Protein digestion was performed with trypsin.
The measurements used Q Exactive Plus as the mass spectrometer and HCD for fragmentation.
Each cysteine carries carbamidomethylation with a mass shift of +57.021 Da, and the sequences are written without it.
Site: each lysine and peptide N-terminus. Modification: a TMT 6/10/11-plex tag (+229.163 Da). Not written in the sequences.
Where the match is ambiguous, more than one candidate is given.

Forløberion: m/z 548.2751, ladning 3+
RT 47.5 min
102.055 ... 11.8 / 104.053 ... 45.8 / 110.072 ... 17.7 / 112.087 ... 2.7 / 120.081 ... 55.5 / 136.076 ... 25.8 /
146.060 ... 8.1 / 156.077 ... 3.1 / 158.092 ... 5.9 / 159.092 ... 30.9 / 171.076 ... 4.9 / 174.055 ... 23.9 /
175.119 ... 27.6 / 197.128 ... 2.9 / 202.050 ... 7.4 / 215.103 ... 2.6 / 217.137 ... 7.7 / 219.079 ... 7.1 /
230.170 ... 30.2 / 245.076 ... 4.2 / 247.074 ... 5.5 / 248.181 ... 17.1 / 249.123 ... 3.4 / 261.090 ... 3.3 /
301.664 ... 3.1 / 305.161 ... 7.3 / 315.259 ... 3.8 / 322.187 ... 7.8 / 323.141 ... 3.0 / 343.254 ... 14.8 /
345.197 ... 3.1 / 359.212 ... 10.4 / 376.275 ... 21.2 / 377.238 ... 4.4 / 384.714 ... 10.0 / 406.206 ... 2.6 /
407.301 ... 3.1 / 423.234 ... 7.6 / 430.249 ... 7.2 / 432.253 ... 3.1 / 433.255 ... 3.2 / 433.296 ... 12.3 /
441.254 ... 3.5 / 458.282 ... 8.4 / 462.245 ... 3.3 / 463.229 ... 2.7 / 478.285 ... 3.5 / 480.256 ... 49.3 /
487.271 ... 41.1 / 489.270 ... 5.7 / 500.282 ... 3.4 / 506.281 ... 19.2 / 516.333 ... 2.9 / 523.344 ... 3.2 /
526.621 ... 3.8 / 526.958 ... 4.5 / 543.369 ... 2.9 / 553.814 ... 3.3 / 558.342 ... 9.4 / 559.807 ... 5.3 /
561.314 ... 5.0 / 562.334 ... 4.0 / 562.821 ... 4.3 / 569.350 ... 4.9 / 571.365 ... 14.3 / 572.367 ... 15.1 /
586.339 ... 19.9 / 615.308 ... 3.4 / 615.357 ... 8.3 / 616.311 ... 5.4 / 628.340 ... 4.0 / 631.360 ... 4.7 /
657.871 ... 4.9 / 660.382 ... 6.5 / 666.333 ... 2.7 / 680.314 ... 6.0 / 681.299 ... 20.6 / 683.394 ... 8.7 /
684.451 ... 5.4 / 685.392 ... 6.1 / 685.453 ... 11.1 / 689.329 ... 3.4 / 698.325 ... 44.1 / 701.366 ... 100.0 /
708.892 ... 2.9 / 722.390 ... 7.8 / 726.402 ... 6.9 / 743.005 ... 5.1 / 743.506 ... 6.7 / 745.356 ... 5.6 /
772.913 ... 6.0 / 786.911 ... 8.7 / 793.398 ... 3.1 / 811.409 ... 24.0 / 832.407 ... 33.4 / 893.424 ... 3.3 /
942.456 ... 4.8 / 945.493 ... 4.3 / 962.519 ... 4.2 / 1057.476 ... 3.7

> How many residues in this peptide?
It contains 12 residues.

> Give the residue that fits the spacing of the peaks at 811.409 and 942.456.
Difference 131.047, in line with methionine (M) (residue mass 131.040).

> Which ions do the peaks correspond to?
y1 +R 175.119
y2 +F 322.187
y3 +T 423.234
y4 +G 480.256
y5 +W[Dioxidation] 698.325
y6 +L 811.409
y6²⁺ 406.206
y7 +M 942.456
y8 +D 1057.476
b1 +E 359.212
b2 +A 430.249
b3 +G 487.271
b4 +V 586.339
b5 +D 701.366
b6 +M 832.407
b7 +L 945.493
y1-NH3 158.092
y2-NH3 305.161
y4-H2O 462.245
y4-NH3 463.229
y5-H2O 680.314
y5-NH3 681.299
y6-H2O 793.398
a4 558.342
int. VD 215.103
int. DM-CO 219.079
int. DM 247.074
int. TF 249.123
imm E 102.055
imm M 104.053
imm R-NH3 112.087
imm F 120.081
imm W 159.092
whole tag 230.170

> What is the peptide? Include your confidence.
#1 EAGVDMLW[Dioxidation]GTFR (90%)

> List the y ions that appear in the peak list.
y1, y2, y3, y4, y5, y6, y7 and y8.

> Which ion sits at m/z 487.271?
The identity of the m/z 487.271 peak is b3: the first 3 residues (EAG), charge 1+.

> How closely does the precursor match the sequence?
Taking 548.2747 as the calculated m/z, the error equals +0.7 ppm.

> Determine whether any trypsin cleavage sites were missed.
None were missed.